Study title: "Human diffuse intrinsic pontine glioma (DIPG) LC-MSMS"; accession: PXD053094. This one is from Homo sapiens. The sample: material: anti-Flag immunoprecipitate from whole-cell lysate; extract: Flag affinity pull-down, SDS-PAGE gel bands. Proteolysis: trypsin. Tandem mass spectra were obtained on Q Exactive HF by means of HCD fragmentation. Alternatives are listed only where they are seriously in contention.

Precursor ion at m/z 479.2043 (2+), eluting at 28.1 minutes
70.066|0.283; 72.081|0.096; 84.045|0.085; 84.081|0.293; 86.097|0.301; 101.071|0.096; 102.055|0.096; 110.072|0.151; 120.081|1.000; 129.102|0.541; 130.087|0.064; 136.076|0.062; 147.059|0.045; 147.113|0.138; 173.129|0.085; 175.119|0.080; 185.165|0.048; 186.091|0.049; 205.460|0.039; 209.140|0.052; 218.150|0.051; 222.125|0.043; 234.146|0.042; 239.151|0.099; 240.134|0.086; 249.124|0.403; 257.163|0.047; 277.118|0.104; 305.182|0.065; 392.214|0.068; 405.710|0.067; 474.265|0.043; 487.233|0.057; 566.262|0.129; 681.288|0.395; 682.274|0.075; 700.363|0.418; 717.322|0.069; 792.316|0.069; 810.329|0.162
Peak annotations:
- y1, 147.113
- y2, 218.150
- y3, 305.182
- y4, 392.214
- y5, 566.262
- y6, 681.288
- y7, 810.329
- b2, 277.118
- y1-H2O, 129.102
- y1-NH3, 130.087
- y7-H2O, 792.316
- a2, 249.124
- imm. E-H2O, 84.045
- imm. K-NH3, 84.081
- imm. E, 102.055
- imm. F, 120.081
Peptide candidates: {"FEDC[Propionamide]SSAK": "90%"}
Modifications: propionamide on C4; Formula: C39H60N10O16S; Precursor mass error: +3.2 ppm; Intensity explained: 60%; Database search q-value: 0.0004; Organism: Homo sapiens